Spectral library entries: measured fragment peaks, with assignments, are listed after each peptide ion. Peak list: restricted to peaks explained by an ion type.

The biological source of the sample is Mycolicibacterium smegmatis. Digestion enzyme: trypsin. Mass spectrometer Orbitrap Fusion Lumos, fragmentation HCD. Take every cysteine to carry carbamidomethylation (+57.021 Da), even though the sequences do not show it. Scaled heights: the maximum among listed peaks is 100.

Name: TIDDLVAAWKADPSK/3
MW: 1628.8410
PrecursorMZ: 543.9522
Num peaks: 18
147.112 3 y1
187.143 100 a2
215.138 11 b2
229.118 3 internal ID
231.061 4 internal DD
234.144 5 y2
331.197 36 y3
344.145 22 internal IDD
443.213 6 internal DDLV
487.259 6 y9^2+
517.260 6 y5
627.347 5 y6-18
708.360 21 y13^2+
831.435 12 y7
902.472 12 y8
955.502 2 y9-18
973.510 25 y9
1072.581 5 y10
How sure: very high

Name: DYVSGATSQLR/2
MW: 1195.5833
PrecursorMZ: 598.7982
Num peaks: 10
136.075 77 immonium Y
244.128 12 internal VSG
251.102 100 a2
279.096 75 b2
604.338 22 y5
675.373 8 y6
732.397 41 y7
801.417 7 y8-18
819.428 99 y8
918.495 26 y9
How sure: very high

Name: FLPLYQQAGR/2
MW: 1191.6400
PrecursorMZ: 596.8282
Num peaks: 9
120.080 24 immonium F
233.164 33 a2
374.208 5 internal PLY
431.233 7 y4
466.749 100 y8^2+
559.290 13 y5
722.355 51 y6
835.437 12 y7
932.490 49 y8
How sure: very high